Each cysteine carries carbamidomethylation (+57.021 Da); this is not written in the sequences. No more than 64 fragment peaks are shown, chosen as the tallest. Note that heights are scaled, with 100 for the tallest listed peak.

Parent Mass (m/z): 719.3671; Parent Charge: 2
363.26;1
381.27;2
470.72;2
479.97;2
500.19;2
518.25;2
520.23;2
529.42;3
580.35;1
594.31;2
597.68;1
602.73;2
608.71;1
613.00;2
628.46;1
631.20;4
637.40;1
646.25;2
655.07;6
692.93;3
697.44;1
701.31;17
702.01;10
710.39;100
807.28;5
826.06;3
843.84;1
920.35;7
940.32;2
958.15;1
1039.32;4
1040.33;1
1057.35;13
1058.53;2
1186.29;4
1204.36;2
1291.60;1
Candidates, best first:
- EGGHHLNVNVFSK | 0.99
Modifications: none
Molecular formula: C63H96N20O19
Theoretical neutral mass: 1436.7161 Da
Precursor mass error: +2.5 ppm
Bonds covered: 4 of 12
Protein: Formate acetyltransferase (C8U37_10680, A0A2T5IM95)
Residues: 697-709
Organism: Trichococcus patagoniensis
Neutral mass: 1436.720 Da
Order not shown by the fragments: G2-H5, N7-F11, S12-K13
Labelled peaks: 500.19 [b5-H2O]; 518.25 [b5]; 613.00 [b6-H2O]; 631.20 [b6]; 655.07 [y12(2+)]; 710.39 [p-H2O(2+)]; 807.28 [y7]; 826.06 [b8-H2O]; 920.35 [y8]; 1057.35 [y9 or b10]; 1186.29 [b11-H2O]; 1204.36 [b11]

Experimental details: Species: Trichococcus patagoniensis. Sample conditions: strain: DSM 18806T; material: cells; treatment: growth at 30 °C; extract: French press lysate, in-gel tryptic digest; fraction: gel slice a. Peptides were generated by digestion with trypsin. Tandem mass spectra were obtained on LTQ Orbitrap by means of CID fragmentation. Low-resolution MS/MS; allow 0.5 m/z on fragment masses.